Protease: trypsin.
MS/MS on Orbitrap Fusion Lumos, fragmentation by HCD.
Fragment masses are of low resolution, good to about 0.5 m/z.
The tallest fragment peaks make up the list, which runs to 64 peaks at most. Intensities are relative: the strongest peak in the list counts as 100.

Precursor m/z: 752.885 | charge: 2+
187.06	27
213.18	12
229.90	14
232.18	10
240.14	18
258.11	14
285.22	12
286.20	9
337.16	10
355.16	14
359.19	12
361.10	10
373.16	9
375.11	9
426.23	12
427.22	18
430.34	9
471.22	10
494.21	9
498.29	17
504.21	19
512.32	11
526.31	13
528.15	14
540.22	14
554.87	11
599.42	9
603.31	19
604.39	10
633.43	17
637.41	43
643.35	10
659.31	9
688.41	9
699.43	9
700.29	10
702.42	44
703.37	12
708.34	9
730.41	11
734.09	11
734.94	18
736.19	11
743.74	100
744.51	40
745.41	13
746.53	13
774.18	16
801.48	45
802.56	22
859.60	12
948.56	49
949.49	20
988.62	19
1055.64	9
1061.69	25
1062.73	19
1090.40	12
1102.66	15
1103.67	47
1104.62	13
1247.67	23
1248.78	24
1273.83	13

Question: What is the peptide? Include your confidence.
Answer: QEGELFVVELEGR
Confidence: firm, 99%

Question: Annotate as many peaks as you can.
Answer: [(232.18, "y2"), (240.14, "b2-H2O"), (258.11, "b2"), (361.10, "y3"), (426.23, "b4-H2O"), (427.22, "b4-NH3"), (540.22, "b5-NH3"), (603.31, "y5"), (604.39, "y5 isotope"), (702.42, "y6"), (703.37, "y6 isotope"), (743.74, "parent-H2O^2"), (801.48, "y7"), (802.56, "y7 isotope"), (948.56, "y8"), (949.49, "y8 isotope"), (1061.69, "y9"), (1062.73, "y9 isotope"), (1247.67, "y11")]

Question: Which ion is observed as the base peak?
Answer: The peak at m/z 743.74 is the ion parent-H2O^2, which here means the whole peptide after loss of water.

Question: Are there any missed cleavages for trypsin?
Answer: Missed sites: 0.

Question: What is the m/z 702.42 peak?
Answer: m/z 702.42 is due to y6, that is, the last 6 residues (VELEGR), charge 1+.